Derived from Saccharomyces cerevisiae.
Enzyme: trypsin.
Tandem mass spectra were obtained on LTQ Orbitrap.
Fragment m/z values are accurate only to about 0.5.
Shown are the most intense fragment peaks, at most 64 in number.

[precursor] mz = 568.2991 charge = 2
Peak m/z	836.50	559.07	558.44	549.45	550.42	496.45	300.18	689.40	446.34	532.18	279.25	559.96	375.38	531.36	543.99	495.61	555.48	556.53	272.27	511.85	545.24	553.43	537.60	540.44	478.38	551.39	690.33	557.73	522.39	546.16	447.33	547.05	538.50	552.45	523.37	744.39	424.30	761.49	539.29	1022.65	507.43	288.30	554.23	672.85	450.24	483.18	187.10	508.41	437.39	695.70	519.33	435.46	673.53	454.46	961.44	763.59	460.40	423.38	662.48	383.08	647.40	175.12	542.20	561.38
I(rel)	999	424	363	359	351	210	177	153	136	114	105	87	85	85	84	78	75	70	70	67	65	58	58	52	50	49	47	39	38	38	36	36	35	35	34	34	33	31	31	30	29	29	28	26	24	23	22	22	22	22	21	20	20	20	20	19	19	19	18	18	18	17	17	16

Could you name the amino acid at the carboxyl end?
Arginine, R.

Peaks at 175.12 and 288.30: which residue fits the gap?
Delta = 113.18; match: leucine or isoleucine (L/I) (residue mass 113.08).

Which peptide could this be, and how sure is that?
- IWFNEASLR	0.99

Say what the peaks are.
y1 at 175.12; a2 at 272.27; y5-H2O²⁺ at 279.25; y2 at 288.30; b2 at 300.18; y3 at 375.38; y4 at 446.34; b3 at 447.33; y8²⁺ at 511.85; p-H2O²⁺ at 559.07; b4 at 561.38; y6 at 689.40; b5 at 690.33; b6-NH3 at 744.39; b6 at 761.49; y7 at 836.50; b8 at 961.44; y8 at 1022.65

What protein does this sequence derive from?
Peroxisomal membrane protein PEX25 (PEX25, Q02969), residues 203 to 211.

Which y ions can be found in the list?
y1, y2, y3, y4, y6, y7 and y8.

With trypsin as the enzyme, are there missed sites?
It has none.